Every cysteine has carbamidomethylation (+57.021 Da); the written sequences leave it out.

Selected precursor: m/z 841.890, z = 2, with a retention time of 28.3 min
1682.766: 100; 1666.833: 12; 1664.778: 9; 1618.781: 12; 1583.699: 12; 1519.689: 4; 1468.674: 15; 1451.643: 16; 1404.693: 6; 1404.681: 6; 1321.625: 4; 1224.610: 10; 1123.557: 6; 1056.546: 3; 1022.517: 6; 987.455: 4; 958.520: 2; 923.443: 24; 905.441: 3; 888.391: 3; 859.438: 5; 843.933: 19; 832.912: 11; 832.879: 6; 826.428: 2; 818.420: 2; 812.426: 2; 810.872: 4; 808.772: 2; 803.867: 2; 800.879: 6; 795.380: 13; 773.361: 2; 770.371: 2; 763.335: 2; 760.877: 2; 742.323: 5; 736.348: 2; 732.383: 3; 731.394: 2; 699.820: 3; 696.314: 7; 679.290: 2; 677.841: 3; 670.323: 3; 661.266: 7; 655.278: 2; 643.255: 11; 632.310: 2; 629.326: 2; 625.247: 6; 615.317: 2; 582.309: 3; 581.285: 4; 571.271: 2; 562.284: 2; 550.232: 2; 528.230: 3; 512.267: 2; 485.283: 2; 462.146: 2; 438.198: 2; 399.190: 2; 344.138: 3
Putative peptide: VDEDTTVQVDMM[Oxidation]KR
ID confidence: possible, 55%
Could also be: VDEDTTVQVDM[Oxidation]MKR, possible, 45%
The peaks do not settle the modification site.
Fragment ions, taking the likeliest candidate: y4+ at 581.29, y5+ at 696.31, y6+ at 795.38, y7+ at 923.44, y8+ at 1022.52, y9+ at 1123.56, y9++ at 562.28, y10+ at 1224.61, y11++ at 670.32, y12+ at 1468.67, y13+ at 1583.70, b6+ at 661.27, b8+ at 888.39, b9+ at 987.46, y5-NH3+ at 679.29, y7-CH4SO+ at 859.44, y7-H2O+ at 905.44, y11-H2O+ at 1321.63, y12-CH4SO+ at 1404.68, y12-NH3+ at 1451.64, b6-H2O+ at 643.26, b7-H2O+ at 742.32, prec-H2O++ at 832.88, prec+ at 1682.77

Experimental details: Proteolytic enzyme: trypsin. The spectra were recorded on timsTOF Pro.